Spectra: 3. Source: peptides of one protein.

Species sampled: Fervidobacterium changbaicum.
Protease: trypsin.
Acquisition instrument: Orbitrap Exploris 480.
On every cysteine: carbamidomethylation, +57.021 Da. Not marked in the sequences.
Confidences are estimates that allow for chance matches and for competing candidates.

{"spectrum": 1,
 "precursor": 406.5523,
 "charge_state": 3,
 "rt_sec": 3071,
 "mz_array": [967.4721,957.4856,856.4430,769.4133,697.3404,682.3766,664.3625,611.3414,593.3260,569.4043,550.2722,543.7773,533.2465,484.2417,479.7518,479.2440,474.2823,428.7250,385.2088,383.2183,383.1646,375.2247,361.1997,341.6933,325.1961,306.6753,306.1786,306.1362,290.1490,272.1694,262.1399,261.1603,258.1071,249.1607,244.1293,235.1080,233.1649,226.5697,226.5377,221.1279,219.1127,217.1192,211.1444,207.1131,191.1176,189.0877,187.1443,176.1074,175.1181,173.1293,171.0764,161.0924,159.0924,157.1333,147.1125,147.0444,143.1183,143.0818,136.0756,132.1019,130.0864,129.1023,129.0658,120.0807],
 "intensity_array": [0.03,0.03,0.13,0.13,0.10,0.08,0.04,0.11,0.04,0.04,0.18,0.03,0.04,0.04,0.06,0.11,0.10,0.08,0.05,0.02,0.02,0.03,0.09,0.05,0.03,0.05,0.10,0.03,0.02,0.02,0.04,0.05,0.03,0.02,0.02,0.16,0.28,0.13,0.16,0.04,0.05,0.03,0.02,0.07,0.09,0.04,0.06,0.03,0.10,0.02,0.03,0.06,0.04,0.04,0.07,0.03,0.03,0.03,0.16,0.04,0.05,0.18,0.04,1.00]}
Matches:
#1 LFTSSAHIWR (high)
What each peak is:
m/z 175.1181: y1
m/z 361.1997: y2
m/z 474.2823: y3
m/z 611.3414: y4
m/z 306.1786: y4^2
m/z 682.3766: y5
m/z 341.6933: y5^2
m/z 769.4133: y6
m/z 385.2088: y6^2
m/z 856.4430: y7
m/z 428.7250: y7^2
m/z 957.4856: y8
m/z 479.2440: y8^2
m/z 261.1603: b2
m/z 543.7773: y9-H2O^2
m/z 233.1649: a2
m/z 161.0924: TS-CO internal
m/z 171.0764: TS-H2O internal
m/z 189.0877: TS internal
m/z 383.1646: SSAH internal
m/z 120.0807: immonium F
m/z 159.0924: immonium W

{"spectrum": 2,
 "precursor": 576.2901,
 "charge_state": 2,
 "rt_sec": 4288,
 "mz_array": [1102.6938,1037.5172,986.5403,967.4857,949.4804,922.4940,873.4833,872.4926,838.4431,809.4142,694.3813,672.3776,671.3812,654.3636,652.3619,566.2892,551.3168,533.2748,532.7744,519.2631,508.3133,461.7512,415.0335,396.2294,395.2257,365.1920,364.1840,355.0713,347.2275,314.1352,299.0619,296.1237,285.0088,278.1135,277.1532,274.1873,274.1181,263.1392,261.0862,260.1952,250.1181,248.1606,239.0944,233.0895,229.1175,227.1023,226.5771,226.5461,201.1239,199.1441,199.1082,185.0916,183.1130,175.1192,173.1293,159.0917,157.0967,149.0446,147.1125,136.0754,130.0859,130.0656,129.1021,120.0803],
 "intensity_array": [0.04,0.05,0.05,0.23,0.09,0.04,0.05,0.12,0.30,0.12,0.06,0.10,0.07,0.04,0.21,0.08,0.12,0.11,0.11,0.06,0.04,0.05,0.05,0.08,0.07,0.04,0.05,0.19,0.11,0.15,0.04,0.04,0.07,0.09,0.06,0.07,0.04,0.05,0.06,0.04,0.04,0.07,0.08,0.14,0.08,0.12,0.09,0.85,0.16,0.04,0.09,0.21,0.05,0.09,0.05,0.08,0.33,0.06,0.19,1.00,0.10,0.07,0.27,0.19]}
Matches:
#1 SPEWTGFSLK (high)
What each peak is:
m/z 147.1125: y1
m/z 260.1952: y2
m/z 347.2275: y3
m/z 551.3168: y5
m/z 652.3619: y6
m/z 838.4431: y7
m/z 967.4857: y8
m/z 532.7744: y9^2
m/z 185.0916: b2
m/z 314.1352: b3
m/z 129.1021: y1-H2O
m/z 130.0859: y1-NH3
m/z 949.4804: y8-H2O
m/z 296.1237: b3-H2O
m/z 157.0967: a2
m/z 120.0803: immonium F
m/z 159.0917: immonium W
m/z 533.2748: y9^2 isotope

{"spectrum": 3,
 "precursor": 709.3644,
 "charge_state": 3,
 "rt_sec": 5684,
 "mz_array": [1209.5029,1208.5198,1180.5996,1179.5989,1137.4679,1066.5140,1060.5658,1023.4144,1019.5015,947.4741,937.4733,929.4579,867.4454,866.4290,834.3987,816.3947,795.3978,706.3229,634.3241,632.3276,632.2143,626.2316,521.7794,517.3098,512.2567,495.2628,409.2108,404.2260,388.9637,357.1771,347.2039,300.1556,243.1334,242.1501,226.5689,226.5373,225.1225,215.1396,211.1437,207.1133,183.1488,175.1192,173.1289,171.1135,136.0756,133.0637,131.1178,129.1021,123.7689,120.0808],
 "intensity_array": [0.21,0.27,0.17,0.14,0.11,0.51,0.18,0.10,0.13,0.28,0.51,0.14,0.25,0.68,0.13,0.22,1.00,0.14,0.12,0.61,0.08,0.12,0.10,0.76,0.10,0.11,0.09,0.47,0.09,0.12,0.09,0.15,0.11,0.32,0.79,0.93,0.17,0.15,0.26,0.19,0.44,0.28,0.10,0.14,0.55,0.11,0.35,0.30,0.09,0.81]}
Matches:
#1 LQDFDKSIIEAAYDLGATR (high)
What each peak is:
m/z 175.1192: y1
m/z 347.2039: y3
m/z 404.2260: y4
m/z 517.3098: y5
m/z 795.3978: y7
m/z 866.4290: y8
m/z 937.4733: y9
m/z 1066.5140: y10
m/z 1179.5989: y11
m/z 242.1501: b2
m/z 357.1771: b3
m/z 834.3987: b7
m/z 947.4741: b8
m/z 1060.5658: b9
m/z 225.1225: b2-NH3
m/z 816.3947: b7-H2O
m/z 521.7794: b9-H2O^2
m/z 171.1135: LG internal
m/z 215.1396: IE-CO internal
m/z 243.1334: IE internal
m/z 120.0808: immonium F
m/z 136.0756: immonium Y
m/z 1180.5996: y11 isotope

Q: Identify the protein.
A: ABC transporter permease (CBS1_08985, A0ABX5QTG9).

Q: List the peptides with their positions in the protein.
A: SPEWTGFSLK (35-44), LFTSSAHIWR (49-58), LQDFDKSIIEAAYDLGATR (151-169).

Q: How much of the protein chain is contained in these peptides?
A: 39 of the 256 residues, or 15%.